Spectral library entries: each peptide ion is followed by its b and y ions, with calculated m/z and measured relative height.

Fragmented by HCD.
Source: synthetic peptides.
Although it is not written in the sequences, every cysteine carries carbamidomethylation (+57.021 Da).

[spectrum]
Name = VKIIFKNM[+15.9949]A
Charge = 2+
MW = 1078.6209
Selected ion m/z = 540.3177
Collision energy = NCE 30
#Ion m/z,I(rel),Annotation
228.171,88.0,b2
237.090,5.0,y2
341.255,49.0,b3
351.133,21.0,y3
370.194,1.0,y6 2+
454.339,9.0,b4
479.228,31.0,y4
490.784,61.0,y8 2+
495.794,5.0,b8 2+
626.297,74.0,y5
739.381,79.0,y6
852.465,100.0,y7
980.560,4.0,y8

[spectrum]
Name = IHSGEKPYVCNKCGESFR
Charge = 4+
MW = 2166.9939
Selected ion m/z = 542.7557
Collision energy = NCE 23
#Ion m/z,I(rel),Annotation
251.150,31.6,b2
506.227,15.8,y12 3+
538.262,73.7,y4
595.283,5.3,y5
610.947,5.3,y15 3+
639.958,100.0,y16 3+
758.837,5.3,y12 2+

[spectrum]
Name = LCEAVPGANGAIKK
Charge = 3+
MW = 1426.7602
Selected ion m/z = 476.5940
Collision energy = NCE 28
#Ion m/z,I(rel),Annotation
147.113,5.0,y1
274.122,21.0,b2
275.208,4.0,y2
315.700,4.0,y6 2+
388.292,3.0,y3
403.165,7.0,b3
428.256,100.0,y9 2+
459.329,1.0,y4
474.202,20.0,b4
477.790,9.0,y10 2+
513.309,4.0,y11 2+
516.350,7.0,y5
573.270,12.0,b5
577.830,18.0,y12 2+
630.393,12.0,y6
657.845,18.0,y13 2+
701.430,4.0,y7
727.344,4.0,b7
758.452,14.0,y8
798.381,2.0,b8
855.505,67.0,y9
954.573,3.0,y10
1025.610,2.0,y11

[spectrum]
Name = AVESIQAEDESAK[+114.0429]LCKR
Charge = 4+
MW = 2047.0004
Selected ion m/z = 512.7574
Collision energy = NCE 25
#Ion m/z,I(rel),Annotation
171.113,19.0,b2
175.119,2.0,y1
300.155,3.0,b3
387.187,8.0,b4
407.540,2.0,y9 3+
409.737,1.0,y5 2+
445.255,2.0,y6 2+
463.245,2.0,y3
474.233,3.0,y11 3+
488.771,13.0,y7 2+
500.271,6.0,b5
516.919,5.0,y12 3+
553.293,14.0,y8 2+
554.614,6.0,y13 3+
576.329,3.0,y4
583.625,1.0,y14 3+
610.806,58.0,y9 2+
626.639,4.0,y15 3+
628.330,5.0,b6
675.328,44.0,y10 2+
699.367,4.0,b7
710.846,100.0,y11 2+
774.875,28.0,y12 2+
818.466,1.0,y5
831.417,5.0,y13 2+
874.933,4.0,y14 2+

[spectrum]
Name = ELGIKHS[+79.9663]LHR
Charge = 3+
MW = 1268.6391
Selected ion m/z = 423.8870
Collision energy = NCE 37
#Ion m/z,I(rel),Annotation
156.593,7.0,y2 2+
175.119,100.0,y1
213.135,1.0,y3 2+
243.134,2.0,b2
312.178,37.0,y2
365.163,7.0,y5 2+
425.262,32.0,y3
429.211,6.0,y6 2+
514.263,4.0,y8 2+
592.260,6.0,y4

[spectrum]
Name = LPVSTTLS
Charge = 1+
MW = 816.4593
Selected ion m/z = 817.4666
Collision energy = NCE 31
#Ion m/z,I(rel),Annotation
211.144,100.0,b2
310.213,45.4,b3
397.245,41.2,b4
498.292,33.0,b5
599.340,49.5,b6
704.383,28.9,y7